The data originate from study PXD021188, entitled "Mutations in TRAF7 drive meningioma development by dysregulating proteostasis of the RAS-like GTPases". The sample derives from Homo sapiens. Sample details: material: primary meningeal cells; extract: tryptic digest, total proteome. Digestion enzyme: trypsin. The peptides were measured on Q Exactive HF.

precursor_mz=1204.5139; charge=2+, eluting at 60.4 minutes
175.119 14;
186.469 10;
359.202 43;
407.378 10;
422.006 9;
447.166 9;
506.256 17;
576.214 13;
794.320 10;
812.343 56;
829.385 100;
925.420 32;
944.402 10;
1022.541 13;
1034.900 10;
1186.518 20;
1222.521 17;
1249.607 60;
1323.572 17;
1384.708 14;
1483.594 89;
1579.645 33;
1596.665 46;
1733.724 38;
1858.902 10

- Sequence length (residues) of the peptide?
  20 residues long.

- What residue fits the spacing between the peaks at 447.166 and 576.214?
  The residue matching the gap of 129.048 is glutamate (E), residue mass 129.043.

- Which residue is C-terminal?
  The residue is arginine (R).

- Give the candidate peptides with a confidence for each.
  TTEDEVHIC(cam)HNQDGYSYPSR (99%)

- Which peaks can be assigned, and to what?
  175.12 [y1], 359.20 [y3], 829.39 [y7], 944.40 [y8], 1186.52 [y10], 1323.57 [y11], 1483.59 [y12], 1596.67 [y13], 1733.72 [y14], 447.17 [b4], 576.21 [b5], 812.34 [b7], 925.42 [b8], 1222.52 [b10], 1579.65 [b13], 794.32 [b7-H2O]

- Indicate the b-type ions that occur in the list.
  b4, b5, b7, b8, b10 and b13.

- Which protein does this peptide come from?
  Low-density lipoprotein receptor (LDLR, P01130), residues 831 to 850.